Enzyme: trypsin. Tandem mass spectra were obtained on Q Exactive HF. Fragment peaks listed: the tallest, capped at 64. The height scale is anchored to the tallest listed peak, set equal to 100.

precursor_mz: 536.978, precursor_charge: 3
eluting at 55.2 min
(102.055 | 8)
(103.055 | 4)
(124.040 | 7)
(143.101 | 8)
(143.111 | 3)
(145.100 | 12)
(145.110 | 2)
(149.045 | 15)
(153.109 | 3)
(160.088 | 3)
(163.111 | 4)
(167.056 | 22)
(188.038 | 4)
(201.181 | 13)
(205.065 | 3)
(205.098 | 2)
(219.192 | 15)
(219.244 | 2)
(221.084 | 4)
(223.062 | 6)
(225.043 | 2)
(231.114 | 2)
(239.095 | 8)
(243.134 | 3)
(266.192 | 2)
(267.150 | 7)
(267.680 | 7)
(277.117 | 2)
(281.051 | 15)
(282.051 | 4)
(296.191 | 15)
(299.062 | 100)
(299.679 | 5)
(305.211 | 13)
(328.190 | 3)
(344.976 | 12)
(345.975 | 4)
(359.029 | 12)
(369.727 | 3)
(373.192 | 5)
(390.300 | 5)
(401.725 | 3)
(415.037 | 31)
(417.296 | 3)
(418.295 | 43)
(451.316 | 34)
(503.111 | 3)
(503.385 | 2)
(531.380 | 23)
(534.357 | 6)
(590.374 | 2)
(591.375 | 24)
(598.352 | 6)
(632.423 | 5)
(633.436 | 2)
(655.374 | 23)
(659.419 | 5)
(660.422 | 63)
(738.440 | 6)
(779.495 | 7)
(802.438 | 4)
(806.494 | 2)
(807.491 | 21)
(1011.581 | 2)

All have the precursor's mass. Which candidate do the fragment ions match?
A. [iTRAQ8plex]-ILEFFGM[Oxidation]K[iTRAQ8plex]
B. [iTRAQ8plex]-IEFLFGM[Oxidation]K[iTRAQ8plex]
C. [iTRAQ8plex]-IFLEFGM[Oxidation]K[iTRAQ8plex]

A
Matches (b and y ions) = 12 for A, 10 for B and 10 for C.

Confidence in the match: high, 99%
Peaks accounted for: 451.316 -> y1, 598.352 -> y2, 299.679 -> y2^2, 655.374 -> y3, 328.190 -> y3^2, 802.438 -> y4, 401.725 -> y4^2, 418.295 -> b1, 531.380 -> b2, 660.422 -> b3, 807.491 -> b4, 1011.581 -> b6, 534.357 -> y2-64, 267.680 -> y2-64^2, 591.375 -> y3-64, 296.191 -> y3-64^2, 738.440 -> y4-64, 369.727 -> y4-64^2, 390.300 -> a1, 503.385 -> a2, 632.423 -> a3, 779.495 -> a4, 102.055 -> Imm-E, 305.211 -> cleaved tag